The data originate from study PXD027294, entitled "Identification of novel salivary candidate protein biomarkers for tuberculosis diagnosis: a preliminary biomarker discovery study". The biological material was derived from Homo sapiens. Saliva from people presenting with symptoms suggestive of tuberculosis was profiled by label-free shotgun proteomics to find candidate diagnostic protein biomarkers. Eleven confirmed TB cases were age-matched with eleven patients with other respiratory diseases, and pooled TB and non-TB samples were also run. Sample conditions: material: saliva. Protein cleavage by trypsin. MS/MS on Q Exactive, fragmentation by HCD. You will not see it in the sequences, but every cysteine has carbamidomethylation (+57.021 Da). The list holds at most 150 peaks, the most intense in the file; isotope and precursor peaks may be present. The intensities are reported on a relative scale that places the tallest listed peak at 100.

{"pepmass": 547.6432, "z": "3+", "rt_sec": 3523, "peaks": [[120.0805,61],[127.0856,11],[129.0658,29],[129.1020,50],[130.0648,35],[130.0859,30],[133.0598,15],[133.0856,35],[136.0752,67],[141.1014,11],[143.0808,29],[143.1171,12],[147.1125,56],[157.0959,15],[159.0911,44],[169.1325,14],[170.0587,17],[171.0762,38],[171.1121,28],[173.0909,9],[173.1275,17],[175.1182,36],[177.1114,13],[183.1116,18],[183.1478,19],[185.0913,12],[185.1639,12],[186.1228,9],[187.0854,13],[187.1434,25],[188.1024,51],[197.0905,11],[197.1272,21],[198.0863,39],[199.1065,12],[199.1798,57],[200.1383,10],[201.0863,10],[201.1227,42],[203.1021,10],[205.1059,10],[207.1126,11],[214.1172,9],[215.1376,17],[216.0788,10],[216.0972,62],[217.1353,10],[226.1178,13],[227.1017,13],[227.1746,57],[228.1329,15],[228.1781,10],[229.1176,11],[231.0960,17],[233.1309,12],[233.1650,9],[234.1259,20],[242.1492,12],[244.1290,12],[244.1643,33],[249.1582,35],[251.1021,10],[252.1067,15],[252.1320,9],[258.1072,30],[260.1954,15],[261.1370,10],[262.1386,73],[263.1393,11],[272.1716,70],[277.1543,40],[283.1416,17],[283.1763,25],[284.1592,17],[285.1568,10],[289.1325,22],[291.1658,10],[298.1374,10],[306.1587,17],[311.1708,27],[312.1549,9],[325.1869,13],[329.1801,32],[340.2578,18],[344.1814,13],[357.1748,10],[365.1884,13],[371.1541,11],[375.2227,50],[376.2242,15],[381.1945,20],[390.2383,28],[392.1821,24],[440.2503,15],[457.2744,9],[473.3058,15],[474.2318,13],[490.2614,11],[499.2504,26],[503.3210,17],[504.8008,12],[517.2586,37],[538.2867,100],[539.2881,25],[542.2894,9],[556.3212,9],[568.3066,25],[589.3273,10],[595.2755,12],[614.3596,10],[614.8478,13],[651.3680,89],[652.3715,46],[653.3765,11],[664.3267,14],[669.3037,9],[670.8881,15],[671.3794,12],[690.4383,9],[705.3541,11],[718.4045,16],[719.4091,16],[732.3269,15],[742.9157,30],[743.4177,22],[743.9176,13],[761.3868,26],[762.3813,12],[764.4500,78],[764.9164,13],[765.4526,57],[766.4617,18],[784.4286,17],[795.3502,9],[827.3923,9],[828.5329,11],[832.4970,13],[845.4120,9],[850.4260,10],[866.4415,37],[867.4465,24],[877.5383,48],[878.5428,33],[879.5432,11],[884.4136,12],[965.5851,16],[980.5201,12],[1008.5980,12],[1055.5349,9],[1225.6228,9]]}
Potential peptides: no confident match
Measured neutral mass: 1639.908 Da